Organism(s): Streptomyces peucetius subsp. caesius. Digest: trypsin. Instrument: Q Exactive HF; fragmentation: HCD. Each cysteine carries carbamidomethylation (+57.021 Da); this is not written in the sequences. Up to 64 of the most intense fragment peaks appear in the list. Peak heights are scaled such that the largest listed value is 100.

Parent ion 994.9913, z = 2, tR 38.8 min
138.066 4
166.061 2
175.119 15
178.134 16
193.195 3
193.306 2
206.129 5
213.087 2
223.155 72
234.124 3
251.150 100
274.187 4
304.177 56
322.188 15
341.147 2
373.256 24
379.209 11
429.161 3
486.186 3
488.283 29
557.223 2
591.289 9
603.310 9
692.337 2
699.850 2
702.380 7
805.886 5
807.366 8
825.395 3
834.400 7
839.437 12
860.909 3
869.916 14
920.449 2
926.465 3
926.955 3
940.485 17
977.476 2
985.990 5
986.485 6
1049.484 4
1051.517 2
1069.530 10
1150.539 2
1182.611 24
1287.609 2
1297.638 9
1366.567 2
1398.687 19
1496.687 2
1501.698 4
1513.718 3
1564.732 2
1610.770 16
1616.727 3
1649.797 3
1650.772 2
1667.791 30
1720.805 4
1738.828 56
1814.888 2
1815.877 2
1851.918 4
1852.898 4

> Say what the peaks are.
175.12: y1+
213.09: internal PD
223.16: a2+
251.15: b2+
274.19: y2+
304.18: b3-H2O+
322.19: b3+
341.15: internal AGPD
373.26: y3+
379.21: b4+
429.16: internal PDTD
488.28: y4+
591.29: b6+
603.31: y5+
692.34: b7+
699.85: y12++
702.38: y6+
805.89: y14++
807.37: b8+
825.40: y15-H2O++
834.40: y15++
839.44: y7+
860.91: y16-H2O++
869.92: y16++
920.45: b9+
926.47: y17++
940.49: y8+
985.99: parent-H2O++
986.49: parent-NH3++
1049.48: b10+
1051.52: y9-H2O+
1069.53: y9+
1150.54: b11+
1182.61: y10+
1287.61: b12+
1297.64: y11+
1398.69: y12+
1496.69: y13-NH3+
1501.70: b14+
1513.72: y13+
1610.77: y14+
1616.73: b15+
1650.77: y15-NH3+
1667.79: y15+
1720.81: y16-H2O+
1738.83: y16+
1851.92: y17+

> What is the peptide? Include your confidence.
* HLAGPDTDLETHVDDVVR [high]